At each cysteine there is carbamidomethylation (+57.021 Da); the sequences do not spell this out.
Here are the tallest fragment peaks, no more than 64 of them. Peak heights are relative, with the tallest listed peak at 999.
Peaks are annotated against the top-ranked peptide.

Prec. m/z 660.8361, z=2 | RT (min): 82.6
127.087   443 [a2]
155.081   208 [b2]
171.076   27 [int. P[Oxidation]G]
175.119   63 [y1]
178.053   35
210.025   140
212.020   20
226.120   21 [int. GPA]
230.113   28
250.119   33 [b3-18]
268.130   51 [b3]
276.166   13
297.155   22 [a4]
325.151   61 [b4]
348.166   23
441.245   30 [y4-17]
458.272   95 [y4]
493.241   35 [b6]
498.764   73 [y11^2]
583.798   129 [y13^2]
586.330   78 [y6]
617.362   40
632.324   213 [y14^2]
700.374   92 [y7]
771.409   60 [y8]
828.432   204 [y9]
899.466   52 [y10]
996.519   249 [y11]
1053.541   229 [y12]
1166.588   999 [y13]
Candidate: GPP[Oxidation]GPAGANGAP[Oxidation]GLR, 75%; or none of these, 25%

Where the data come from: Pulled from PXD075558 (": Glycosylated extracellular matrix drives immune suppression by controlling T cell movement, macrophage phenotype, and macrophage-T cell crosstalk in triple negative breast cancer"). The sample originates from Homo sapiens. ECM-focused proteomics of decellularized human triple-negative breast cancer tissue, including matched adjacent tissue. Proteolysis was carried out with trypsin. Spectra from Q Exactive.